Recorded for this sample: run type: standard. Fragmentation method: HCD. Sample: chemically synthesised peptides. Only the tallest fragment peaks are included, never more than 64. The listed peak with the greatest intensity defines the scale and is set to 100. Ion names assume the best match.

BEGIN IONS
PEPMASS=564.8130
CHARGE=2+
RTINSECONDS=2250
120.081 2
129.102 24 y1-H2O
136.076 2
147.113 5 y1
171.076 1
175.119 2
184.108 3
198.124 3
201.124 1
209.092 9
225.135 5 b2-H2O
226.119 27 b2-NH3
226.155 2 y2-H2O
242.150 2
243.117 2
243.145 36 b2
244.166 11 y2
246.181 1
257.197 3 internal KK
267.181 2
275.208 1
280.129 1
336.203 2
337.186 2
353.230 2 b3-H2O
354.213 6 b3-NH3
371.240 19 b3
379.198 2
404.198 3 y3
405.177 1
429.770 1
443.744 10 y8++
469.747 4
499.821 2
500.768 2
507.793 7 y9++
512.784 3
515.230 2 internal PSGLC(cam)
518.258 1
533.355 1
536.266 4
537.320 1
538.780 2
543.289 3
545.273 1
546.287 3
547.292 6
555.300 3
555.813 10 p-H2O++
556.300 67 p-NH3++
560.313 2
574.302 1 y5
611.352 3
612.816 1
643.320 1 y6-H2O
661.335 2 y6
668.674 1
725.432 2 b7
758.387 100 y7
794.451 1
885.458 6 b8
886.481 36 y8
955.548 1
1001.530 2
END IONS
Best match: NKKPSGLC(cam)PK
Reliability: secure, 99%
Modifications: carbamidomethylation on C8
Residues the ladder does not order: G6-L7